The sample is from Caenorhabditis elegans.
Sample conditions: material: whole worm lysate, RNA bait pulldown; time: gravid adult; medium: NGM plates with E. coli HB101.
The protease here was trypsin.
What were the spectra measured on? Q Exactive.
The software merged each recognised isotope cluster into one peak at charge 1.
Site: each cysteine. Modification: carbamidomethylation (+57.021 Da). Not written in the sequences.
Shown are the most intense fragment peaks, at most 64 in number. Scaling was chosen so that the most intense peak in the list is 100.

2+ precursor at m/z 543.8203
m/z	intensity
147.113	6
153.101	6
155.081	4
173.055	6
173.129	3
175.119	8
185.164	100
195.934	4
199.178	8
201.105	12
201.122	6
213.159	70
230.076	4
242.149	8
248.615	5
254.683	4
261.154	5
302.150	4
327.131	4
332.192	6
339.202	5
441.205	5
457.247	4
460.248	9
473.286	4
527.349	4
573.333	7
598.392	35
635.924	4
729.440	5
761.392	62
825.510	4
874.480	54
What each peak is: y(1) +K 147.113, y(2) +N 261.154, y(3) +A 332.192, y(4) +Q 460.248, y(5) +I 573.333, y(7) +GM 761.392, y(8) +L 874.480, b(2) +VL 213.159, a(2) 185.164, int IQ 242.149, int LGM 302.150
Proposed sequence: VLLGMIQANK
Estimated confidence: firm
Molecular formula: C48H87N13O13S; Theoretical neutral mass: 1085.6267 Da; Mass error: -0.6 ppm; Share of listed intensity explained: 70%; Bonds covered: 7 of 9; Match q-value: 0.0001; From protein: Probable glutathione S-transferase gst-36 (gst-36, Q09607); Protein positions: 110-119; Taxon: Caenorhabditis elegans